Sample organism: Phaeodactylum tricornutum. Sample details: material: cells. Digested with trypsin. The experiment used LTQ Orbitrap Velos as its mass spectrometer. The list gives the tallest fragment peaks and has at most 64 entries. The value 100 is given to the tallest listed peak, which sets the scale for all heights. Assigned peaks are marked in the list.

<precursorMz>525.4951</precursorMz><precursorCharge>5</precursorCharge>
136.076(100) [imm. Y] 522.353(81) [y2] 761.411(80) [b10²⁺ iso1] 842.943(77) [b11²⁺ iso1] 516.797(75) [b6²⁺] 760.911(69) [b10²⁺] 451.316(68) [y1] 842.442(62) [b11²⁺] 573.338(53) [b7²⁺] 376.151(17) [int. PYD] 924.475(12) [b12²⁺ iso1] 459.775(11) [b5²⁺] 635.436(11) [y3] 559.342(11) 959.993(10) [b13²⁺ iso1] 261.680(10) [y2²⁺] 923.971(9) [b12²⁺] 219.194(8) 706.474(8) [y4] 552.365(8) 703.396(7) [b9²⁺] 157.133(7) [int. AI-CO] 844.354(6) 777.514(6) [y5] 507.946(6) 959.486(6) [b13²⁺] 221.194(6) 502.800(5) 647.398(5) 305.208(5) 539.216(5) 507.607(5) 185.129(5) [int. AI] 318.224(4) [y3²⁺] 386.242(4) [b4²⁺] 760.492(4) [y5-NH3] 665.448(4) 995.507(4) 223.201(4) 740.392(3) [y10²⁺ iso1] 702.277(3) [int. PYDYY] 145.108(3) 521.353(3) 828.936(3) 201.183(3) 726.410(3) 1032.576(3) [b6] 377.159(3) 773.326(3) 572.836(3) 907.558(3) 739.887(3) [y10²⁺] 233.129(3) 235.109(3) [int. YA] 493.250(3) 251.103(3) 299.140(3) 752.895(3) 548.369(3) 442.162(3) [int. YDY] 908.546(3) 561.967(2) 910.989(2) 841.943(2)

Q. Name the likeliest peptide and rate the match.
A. (itraq8)-NRPVFNLPYDYYAAIAK(itraq8)
Posterior probability: 99%

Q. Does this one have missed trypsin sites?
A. No missed sites.

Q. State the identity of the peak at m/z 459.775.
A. Peak at m/z 459.775, assigned b5²⁺: the first 5 residues (NRPVF), charge 2+.

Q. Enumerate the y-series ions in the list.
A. y1, y2, y3, y4, y5 and y10.